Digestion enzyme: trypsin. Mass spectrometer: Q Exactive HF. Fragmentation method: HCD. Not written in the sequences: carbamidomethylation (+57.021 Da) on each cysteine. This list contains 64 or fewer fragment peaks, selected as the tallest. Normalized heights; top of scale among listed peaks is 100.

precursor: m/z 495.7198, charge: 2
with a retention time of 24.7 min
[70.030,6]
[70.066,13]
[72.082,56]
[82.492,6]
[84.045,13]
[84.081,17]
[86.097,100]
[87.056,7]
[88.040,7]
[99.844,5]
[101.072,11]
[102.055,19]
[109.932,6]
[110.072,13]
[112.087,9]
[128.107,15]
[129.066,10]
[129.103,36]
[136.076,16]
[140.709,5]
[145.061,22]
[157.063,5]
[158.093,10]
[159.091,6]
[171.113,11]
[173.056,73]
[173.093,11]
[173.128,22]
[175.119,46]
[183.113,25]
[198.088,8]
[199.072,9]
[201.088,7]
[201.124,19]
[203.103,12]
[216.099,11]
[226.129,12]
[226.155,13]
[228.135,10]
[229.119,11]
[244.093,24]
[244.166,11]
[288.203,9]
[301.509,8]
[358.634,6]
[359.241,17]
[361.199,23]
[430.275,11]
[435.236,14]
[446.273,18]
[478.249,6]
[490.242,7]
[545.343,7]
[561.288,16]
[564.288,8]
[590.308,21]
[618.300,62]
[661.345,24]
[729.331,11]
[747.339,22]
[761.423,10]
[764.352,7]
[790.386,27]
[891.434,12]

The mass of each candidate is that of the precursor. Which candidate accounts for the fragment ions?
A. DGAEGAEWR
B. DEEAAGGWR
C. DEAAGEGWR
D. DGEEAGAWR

A: DGAEGAEWR. Per candidate, the matched b and y ions number 7 for A, 2 for B, 2 for C and 3 for D.

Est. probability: 0.99
Peak labels: 84.045: Imm-E-H2O, 88.040: a1, 102.055: Imm-E, 112.087: Imm-R-NH3, 145.061: a2, 158.093: y1-NH3, 159.091: Imm-W, 173.056: b2, 175.119: y1, 216.099: a3, 244.093: b3, 361.199: y2, 490.242: y3, 618.300: y5, 729.331: y6-H2O, 747.339: y6
Probable co-eluting peptide: VTEACAALR (2+), giving 201.124: b2, 288.203: y2, 359.241: y3, 430.275: y4, 590.308: y5, 661.345: y6, 790.386: y7, 891.434: y8